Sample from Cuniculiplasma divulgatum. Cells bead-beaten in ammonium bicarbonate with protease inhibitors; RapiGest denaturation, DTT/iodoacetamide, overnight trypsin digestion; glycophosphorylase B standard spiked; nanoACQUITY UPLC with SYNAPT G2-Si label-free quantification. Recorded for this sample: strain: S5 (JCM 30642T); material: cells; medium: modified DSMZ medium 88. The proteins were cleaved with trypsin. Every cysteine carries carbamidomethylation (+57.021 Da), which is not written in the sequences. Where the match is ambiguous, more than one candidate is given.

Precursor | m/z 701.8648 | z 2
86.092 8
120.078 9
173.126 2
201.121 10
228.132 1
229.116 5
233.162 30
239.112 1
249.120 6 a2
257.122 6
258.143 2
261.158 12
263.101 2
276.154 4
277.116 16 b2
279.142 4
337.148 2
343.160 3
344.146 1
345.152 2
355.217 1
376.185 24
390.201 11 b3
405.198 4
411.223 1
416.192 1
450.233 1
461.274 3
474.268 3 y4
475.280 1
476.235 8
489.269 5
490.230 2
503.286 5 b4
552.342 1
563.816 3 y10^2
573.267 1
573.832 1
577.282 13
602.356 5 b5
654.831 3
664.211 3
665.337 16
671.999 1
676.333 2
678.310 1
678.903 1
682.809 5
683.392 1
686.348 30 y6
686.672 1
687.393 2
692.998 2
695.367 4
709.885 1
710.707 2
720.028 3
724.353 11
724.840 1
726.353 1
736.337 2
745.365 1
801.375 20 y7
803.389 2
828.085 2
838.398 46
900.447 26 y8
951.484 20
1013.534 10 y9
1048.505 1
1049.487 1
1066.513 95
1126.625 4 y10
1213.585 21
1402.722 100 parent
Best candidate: FEILVDPDAVER [confident, 99%]
Mods: none | Formula: C63H99N15O21 | Theoretical neutral mass: 1401.7140 Da | Share of listed intensity explained: 36% | Backbone bonds with an ion: 6 of 11 | Neutral mass: 1401.715 Da